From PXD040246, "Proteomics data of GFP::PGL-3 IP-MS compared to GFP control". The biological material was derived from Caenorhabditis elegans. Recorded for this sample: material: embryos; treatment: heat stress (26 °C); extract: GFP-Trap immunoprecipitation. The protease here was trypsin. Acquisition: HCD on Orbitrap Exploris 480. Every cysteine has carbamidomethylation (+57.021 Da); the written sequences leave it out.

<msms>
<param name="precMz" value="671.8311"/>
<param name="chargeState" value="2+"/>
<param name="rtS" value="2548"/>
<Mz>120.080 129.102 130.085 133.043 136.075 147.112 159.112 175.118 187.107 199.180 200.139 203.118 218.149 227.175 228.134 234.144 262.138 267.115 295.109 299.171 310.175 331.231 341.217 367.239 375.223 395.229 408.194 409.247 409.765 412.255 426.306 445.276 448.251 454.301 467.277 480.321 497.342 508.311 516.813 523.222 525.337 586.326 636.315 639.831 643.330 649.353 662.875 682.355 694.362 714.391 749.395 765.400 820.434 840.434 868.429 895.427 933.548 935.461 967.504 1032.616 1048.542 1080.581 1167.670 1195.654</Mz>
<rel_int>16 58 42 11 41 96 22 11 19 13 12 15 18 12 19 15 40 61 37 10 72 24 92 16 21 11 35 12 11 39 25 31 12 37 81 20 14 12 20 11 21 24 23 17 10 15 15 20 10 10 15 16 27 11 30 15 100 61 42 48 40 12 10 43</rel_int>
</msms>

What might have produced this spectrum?
M(+15.99)FIDAISSDISK
ID confidence: very high

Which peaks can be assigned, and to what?
- immonium F, 120.080
- y1-H2O, 129.102
- y1-NH3, 130.085
- y1, 147.112
- y2, 234.144
- a2, 267.115
- b2, 295.109
- b3, 408.194
- b4, 523.222
- y6, 636.315
- prec-CH4SO++, 639.831
- y7, 749.395
- y8, 820.434
- y9, 935.461
- y10, 1048.542

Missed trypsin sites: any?
The peptide contains none.

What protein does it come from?
Kinetochore-associated protein rod-1 (rod-1, Q20849), residues 570 to 581.